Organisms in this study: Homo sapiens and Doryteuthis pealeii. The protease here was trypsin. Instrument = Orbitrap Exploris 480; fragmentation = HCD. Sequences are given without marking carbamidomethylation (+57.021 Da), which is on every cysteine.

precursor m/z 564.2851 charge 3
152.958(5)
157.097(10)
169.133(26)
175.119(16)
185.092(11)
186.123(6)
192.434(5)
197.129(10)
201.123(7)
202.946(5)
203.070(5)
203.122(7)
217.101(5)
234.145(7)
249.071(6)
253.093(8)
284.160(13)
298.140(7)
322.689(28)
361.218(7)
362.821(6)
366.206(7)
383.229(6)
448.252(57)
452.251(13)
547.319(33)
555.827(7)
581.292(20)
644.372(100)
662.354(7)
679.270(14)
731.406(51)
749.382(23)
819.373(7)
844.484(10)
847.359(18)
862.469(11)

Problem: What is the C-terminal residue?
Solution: Arginine, i.e. R.

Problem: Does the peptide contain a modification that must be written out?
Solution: Yes. To report: phosphorylation on S5.

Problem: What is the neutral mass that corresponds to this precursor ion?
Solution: With 1.00728 as the proton mass, (m/z − 1.00728) × 3 = 1689.833 Da.

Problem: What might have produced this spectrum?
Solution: SPVVS(+79.97)EPAISPVSSVR (confidence 0.98)

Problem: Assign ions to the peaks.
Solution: a2 = 157.097; internal PV-CO = 169.133; y1 = 175.119; b2 = 185.092; internal PV = 197.129; internal IS = 201.123; b3 = 284.160; internal EPA = 298.140; y6 2+ = 322.689; y3 = 361.218; y7 2+ = 366.206; b4 = 383.229; y4 = 448.252; b5-H3PO4 = 452.251; y5 = 547.319; b6-H3PO4 = 581.292; y6 = 644.372; b6 = 679.270; y7 = 731.406; b8-H3PO4 = 749.382; y8 = 844.484; b8 = 847.359; b9-H3PO4 = 862.469